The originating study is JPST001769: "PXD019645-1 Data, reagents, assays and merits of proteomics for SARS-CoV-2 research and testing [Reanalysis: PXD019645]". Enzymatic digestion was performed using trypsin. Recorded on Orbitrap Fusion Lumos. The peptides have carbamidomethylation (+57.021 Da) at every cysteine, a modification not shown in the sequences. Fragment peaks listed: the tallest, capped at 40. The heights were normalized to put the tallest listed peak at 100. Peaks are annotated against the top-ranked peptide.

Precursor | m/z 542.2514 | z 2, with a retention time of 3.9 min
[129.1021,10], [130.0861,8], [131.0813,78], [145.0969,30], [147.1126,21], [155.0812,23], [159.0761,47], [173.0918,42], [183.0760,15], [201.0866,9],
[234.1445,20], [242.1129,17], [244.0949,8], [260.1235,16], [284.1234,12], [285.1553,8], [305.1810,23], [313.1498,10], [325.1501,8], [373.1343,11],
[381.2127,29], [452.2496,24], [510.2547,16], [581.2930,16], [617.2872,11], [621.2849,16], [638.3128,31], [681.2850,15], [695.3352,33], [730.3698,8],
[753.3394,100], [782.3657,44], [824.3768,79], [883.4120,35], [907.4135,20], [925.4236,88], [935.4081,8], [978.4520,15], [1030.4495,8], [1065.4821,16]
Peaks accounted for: 147.1126 y1; 234.1445 y2; 381.2127 y3; 510.2547 y4; 638.3128 y5; 753.3394 y6; 824.3768 y7; 925.4236 y8; 159.0761 b2; 260.1235 b3; 129.1021 y1-H2O; 130.0861 y1-NH3; 621.2849 y5-NH3; 907.4135 y8-H2O; 978.4520 y9-H2O; 242.1129 b3-H2O; 313.1498 b4-H2O; 131.0813 a2; 145.0969 AT-CO internal; 155.0812 AT-H2O internal; 173.0918 AT internal; 373.1343 DQE internal
Candidate sequences:
#1 SATADQEFSK [confident]
Elemental formula: C45H70N12O19
Calculated mass: 1082.4880 Da
Precursor mass error: +0.2 ppm
Share of listed intensity explained: 71%
Bond coverage: 8 of 9
Observed mass: 1082.488 Da